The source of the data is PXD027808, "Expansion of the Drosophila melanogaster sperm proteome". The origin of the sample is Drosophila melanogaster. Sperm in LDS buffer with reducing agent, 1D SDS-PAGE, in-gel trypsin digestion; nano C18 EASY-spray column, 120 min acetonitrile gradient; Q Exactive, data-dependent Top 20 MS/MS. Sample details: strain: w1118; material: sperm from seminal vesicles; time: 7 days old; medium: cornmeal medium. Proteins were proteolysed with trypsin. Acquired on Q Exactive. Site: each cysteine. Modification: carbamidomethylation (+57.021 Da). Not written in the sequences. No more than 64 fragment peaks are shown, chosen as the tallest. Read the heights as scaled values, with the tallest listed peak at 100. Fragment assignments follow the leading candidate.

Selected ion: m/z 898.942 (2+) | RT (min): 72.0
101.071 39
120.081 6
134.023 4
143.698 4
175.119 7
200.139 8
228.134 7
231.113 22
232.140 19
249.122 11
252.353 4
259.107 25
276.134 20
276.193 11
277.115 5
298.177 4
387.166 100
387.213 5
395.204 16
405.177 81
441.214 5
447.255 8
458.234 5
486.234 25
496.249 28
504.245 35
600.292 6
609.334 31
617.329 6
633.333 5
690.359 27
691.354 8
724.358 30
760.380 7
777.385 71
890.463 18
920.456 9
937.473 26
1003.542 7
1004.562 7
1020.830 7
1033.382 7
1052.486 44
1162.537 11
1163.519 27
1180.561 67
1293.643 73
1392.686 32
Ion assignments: 387.166 = b(3)-H2O, 405.177 = b(3), 1293.643 = y(11), 1180.561 = y(10), 101.071 = Imm-Q, 504.245 = b(4), 609.334 = y(5), 724.358 = y(6), 496.249 = y(4), 937.473 = y(8), 259.107 = b(2)-H2O, 486.234 = b(4)-H2O, 276.134 = internal-FQ, 232.140 = y(2), 395.204 = y(3), 1162.537 = y(10)-H2O, 249.122 = a(2), 920.456 = y(8)-NH3, 200.139 = internal-QV-CO, 175.119 = y(1), 228.134 = internal-QV, 120.081 = Imm-F, 617.329 = b(5), 277.115 = b(2)
Sequence: EFQVIQDNVDLTYGR (confidence 0.99)
Modifications: none
Monoisotopic mass: 1795.8741 Da
Matched intensity: 66%
Cleavages seen: 11 of 14
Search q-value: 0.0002
Source protein: Dynein heavy chain at 16F (Dhc16F, Q9VWZ3)
Residues: 2881-2895
Species: Drosophila melanogaster
Order not fixed by the main ion series: E1-F2, Q6-D7, N8-V9